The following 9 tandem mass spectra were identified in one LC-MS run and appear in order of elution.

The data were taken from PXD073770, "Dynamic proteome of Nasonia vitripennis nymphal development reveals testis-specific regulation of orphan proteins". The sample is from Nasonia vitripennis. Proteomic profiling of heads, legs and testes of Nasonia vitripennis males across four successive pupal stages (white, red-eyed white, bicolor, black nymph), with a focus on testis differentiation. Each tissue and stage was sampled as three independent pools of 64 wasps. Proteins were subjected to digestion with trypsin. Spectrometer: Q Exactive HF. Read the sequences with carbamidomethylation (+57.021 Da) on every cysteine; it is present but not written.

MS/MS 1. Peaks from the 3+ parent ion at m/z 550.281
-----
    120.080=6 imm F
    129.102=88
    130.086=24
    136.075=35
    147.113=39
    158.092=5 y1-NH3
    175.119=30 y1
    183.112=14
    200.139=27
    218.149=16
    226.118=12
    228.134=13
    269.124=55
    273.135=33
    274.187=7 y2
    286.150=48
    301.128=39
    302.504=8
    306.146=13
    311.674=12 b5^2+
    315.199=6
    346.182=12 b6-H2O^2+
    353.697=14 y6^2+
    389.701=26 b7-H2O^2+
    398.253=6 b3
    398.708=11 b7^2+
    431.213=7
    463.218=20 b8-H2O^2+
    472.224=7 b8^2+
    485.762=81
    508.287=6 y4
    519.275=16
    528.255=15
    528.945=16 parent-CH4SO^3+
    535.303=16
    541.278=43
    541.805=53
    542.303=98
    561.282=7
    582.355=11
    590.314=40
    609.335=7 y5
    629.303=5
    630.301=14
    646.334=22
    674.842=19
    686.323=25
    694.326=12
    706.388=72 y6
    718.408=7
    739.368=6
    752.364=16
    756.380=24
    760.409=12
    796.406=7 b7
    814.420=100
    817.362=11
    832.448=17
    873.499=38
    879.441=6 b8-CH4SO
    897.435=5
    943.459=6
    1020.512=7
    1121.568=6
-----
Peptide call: RIQHSSSM(ox)PTFSVR, 99%
Matched intensity: 18%
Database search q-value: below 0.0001
Residues whose order the peaks leave open: R1-Q3, H4-S5, F11-S12
Another precursor seems to contribute: HYGGLTGMNKAETAAK (3+), giving y1 147.113, y2 218.149, b2 301.128, y5 519.275, b5 528.255, y6 590.314, b6 629.303, b7 686.323, y7 718.408, b8 817.362, y8 832.448, y10 1020.512, y11 1121.568

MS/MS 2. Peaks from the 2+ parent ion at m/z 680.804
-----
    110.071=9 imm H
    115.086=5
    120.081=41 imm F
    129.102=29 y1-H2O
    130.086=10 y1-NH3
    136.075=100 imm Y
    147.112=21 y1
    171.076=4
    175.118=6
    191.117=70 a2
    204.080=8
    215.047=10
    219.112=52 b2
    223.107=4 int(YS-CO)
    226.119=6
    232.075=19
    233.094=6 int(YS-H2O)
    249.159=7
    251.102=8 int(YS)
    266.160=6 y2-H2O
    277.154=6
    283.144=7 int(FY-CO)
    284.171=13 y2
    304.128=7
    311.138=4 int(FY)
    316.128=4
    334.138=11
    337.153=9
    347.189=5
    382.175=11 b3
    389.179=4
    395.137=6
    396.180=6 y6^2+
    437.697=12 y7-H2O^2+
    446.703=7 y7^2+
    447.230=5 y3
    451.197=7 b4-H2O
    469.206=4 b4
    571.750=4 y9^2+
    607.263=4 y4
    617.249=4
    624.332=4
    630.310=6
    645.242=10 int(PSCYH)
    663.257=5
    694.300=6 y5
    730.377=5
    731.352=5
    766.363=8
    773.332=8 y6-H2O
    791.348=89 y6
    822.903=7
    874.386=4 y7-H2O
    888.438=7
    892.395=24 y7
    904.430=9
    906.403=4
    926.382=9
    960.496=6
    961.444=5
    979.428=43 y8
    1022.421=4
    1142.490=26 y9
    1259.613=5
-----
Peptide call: AFYSTPSCYHK, 99%
Matched intensity: 76%
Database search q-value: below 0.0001
Residues whose order the peaks leave open: A1-F2
Another precursor seems to contribute: ACYLASNPQKEESVDAEK (3+), giving b2 232.075, y3 347.189, b3 395.137, y8 906.403, y11 1259.613

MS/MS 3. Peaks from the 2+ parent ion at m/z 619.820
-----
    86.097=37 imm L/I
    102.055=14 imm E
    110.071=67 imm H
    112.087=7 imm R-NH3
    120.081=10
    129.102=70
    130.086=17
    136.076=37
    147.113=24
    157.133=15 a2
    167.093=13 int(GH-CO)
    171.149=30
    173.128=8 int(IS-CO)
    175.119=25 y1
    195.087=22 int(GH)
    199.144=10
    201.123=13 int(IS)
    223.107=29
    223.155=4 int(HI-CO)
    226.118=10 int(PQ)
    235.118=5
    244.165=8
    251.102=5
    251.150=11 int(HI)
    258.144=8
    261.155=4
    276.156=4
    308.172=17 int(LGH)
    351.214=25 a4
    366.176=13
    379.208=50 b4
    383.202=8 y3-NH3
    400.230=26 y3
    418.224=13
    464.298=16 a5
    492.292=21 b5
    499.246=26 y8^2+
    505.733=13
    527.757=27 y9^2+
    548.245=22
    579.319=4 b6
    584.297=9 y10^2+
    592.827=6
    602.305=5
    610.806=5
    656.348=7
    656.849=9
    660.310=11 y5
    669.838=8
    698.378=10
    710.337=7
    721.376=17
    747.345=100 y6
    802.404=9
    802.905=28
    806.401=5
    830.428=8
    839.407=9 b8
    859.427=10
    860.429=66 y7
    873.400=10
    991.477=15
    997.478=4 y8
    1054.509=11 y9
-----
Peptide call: ALGHISMEPQR, 99%
Matched intensity: 59%
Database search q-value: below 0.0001
Residues whose order the peaks leave open: M7-E8, P9-Q10

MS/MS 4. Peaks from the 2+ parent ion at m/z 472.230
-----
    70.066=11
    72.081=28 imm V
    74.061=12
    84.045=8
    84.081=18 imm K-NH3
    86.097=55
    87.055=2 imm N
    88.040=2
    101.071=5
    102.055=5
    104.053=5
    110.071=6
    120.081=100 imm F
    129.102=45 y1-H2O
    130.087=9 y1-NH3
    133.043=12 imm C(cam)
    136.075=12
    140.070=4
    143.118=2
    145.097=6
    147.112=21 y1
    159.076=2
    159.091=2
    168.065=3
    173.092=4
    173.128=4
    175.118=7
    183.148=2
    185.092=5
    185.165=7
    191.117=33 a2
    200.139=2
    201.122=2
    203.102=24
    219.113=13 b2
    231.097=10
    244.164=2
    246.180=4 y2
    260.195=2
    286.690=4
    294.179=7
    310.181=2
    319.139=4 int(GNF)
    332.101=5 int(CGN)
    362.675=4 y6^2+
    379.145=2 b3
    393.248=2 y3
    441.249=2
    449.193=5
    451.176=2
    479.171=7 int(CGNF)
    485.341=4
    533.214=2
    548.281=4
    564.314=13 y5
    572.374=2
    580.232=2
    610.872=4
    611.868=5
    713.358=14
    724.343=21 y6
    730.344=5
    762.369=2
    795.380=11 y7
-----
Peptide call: FACGNFVK picked at isotope +1, 85% or TEGSGAFFK, 10%
The evidence is split between these peptides.
Matched intensity: 56%
Residues whose order the peaks leave open: G4-N5

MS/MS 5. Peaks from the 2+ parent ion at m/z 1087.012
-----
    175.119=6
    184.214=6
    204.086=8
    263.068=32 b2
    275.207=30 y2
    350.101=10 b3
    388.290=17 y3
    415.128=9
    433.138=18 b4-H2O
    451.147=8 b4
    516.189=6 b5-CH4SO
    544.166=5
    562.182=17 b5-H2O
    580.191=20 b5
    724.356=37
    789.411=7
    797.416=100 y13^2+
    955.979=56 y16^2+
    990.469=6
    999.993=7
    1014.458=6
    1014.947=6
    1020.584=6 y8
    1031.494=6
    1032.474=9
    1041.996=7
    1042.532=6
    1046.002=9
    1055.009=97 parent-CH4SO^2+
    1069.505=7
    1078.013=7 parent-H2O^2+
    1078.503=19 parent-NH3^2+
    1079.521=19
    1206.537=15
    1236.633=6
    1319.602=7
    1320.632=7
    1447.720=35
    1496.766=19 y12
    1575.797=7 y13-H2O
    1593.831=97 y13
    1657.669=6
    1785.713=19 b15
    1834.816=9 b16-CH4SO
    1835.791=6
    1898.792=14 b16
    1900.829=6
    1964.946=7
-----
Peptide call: M(ox)DSTEPPYSEARFEEIKK, 90%
Matched intensity: 70%
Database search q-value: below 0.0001
Residues whose order the peaks leave open: M1-D2, P7-E10, A11-E15

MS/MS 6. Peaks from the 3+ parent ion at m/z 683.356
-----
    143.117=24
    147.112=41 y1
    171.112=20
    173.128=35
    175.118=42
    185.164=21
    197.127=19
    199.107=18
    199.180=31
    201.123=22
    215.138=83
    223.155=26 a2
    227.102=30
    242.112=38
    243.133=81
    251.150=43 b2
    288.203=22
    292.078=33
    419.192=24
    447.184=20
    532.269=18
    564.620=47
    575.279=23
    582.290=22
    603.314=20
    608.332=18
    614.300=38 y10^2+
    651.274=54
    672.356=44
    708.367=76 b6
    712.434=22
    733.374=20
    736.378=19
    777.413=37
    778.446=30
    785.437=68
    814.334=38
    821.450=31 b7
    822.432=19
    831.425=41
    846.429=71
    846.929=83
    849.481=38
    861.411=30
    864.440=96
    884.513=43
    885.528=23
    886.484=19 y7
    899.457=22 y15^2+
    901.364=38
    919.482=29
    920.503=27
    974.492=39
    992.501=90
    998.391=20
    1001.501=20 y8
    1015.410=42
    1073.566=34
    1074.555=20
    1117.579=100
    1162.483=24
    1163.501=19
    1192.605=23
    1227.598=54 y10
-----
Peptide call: HLLTQDLPEDWDKNPVK, 90%
Matched intensity: 16%
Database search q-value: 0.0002
Residues whose order the peaks leave open: H1-L2, L3-D6, P8-E9, W11-V16
Another precursor seems to contribute: LSDKEVLVFNSYCEQSK (3+), giving b2 201.123, y5 651.274, b6 672.356, b7 785.437, y6 814.334, y7 901.364, y8 1015.410, y9 1162.483

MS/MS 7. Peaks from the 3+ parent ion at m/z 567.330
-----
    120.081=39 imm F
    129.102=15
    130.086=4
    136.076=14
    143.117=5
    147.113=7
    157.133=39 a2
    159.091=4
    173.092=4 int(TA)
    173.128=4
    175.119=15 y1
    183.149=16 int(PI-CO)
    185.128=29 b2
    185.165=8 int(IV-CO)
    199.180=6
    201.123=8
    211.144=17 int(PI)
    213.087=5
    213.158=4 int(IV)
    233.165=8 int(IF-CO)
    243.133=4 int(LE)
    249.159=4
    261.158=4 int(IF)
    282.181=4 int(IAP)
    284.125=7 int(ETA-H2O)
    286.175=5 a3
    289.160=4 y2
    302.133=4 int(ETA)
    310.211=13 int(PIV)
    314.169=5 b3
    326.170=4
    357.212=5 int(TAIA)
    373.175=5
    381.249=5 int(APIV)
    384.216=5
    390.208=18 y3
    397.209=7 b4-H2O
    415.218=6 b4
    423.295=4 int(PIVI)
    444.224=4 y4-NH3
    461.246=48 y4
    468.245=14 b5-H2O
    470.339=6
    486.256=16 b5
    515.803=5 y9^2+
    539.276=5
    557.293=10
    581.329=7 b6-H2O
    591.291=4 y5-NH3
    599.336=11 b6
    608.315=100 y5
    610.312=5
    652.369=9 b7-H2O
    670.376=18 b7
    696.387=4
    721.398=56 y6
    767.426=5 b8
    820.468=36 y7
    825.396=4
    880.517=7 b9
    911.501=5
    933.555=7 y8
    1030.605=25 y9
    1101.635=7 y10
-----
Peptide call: ALETAIAPIVIFATNR, 99%
Matched intensity: 84%
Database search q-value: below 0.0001
Residues whose order the peaks leave open: A1-L2

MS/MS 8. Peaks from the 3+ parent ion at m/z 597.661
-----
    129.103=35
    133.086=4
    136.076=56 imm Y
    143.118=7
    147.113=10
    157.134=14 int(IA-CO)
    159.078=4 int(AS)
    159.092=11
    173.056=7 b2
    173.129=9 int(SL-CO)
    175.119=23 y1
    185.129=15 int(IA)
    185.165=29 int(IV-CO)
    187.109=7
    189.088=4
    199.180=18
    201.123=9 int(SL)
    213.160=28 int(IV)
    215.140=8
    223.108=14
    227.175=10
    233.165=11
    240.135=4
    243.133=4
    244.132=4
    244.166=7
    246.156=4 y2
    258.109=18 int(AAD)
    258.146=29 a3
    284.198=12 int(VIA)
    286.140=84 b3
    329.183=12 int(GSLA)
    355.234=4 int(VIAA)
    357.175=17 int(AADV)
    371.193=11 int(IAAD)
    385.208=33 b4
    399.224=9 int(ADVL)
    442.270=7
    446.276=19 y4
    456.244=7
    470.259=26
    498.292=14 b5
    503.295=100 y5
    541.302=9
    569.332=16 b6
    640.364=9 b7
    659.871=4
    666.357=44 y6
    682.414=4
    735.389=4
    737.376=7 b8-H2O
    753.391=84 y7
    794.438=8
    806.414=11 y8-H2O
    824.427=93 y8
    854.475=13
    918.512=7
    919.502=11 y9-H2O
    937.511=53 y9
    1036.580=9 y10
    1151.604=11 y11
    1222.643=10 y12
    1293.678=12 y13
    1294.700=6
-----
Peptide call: DGIVIAADVLASYGSLAR, 99%
Matched intensity: 79%
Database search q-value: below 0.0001
Residues whose order the peaks leave open: D1-G2, S15-L16

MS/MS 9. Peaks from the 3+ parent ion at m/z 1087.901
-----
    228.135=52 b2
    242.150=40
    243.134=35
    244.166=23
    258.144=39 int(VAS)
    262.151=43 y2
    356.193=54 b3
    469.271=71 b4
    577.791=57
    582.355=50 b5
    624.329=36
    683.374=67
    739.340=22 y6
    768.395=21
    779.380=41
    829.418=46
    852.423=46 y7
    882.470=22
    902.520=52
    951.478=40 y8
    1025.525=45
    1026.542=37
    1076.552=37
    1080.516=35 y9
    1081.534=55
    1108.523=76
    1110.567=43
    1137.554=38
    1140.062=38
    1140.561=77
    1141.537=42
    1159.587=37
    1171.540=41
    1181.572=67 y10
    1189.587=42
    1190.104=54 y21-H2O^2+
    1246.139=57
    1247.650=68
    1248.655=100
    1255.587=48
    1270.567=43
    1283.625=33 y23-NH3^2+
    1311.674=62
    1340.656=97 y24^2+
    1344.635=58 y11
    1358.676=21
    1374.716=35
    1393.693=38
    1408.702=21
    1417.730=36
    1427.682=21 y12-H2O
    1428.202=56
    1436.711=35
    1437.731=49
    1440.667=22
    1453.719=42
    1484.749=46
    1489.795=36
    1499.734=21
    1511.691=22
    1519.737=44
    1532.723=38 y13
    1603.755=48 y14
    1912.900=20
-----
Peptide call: NLQLLPDAIKENPIVASTYTEVINTFDSR, 90%
Matched intensity: 31%
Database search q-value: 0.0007
Residues whose order the peaks leave open: N1-L2, P6-V15, S17-T18, N24-D27, S28-R29